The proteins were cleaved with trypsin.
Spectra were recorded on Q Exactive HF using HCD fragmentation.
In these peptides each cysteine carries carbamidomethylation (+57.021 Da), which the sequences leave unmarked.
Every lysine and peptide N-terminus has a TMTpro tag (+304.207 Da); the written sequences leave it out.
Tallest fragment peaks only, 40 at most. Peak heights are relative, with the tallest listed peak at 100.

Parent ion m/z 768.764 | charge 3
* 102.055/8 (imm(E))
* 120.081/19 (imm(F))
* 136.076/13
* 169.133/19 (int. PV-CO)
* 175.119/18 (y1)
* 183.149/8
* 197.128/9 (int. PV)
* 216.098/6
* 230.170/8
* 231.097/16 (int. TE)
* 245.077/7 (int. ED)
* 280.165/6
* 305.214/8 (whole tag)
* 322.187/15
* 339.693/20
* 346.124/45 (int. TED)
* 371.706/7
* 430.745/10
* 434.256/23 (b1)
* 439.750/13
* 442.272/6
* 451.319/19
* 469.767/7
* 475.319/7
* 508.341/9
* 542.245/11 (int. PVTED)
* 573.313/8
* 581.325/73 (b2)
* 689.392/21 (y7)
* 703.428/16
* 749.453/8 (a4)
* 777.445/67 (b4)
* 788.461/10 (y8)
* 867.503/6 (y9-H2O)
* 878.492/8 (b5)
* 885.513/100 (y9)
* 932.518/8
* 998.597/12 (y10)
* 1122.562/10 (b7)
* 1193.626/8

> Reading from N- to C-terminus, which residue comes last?
R, that is, arginine.

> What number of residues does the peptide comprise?
Number of residues: 19.

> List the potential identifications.
EFPVTEDALLPVGTSLGVR, 99%

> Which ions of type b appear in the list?
b1, b2, b4, b5 and b7.

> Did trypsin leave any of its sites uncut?
None were missed.

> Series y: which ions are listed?
y1, y7, y8, y9 and y10.

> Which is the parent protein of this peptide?
Large ribosomal subunit protein uL3m (RPL3B, Q9LRN8), residues 156 to 174 (not unique: other genes encoding it, 2).